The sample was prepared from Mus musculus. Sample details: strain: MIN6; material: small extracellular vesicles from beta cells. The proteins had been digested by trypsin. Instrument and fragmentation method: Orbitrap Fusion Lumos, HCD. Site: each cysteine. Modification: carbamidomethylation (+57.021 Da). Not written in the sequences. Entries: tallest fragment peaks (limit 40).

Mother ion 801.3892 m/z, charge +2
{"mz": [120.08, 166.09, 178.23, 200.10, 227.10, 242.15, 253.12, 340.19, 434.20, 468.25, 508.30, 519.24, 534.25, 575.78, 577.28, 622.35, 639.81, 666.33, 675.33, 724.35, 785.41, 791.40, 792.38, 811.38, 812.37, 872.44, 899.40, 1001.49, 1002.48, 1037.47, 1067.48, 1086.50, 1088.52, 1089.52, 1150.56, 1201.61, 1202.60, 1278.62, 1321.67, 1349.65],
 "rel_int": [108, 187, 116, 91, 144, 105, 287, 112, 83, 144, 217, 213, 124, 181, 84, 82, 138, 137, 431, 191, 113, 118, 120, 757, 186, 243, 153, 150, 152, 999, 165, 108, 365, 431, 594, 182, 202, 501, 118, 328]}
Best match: RFGSEFSPELQASF
Conf.: 0.99
Elemental formula: C73H104N18O23
Theoretical neutral mass: 1600.7522 Da
Protein match: Hemoglobin fetal subunit beta (P02081)
Residues: 116-129
Peak assignments: 1037.47 [b9], 811.38 [b7], 1150.56 [b10], 1278.62 [b11], 675.33 [b12++], 1349.65 [b12], 253.12 [y2], 519.24 [b9++], 724.35 [b6], 166.09 [y1], 575.78 [b10++], 468.25 [int PELQ], 227.10 [int PE], 639.81 [b11++], 666.33 [b12-H2O++], 792.38 [precursor-H2O++], 791.40 [y7], 340.19 [int PEL], 120.08 [imm. F], 242.15 [int LQ], 200.10 [int QA], 577.28 [b5], 434.20 [y4-H2O]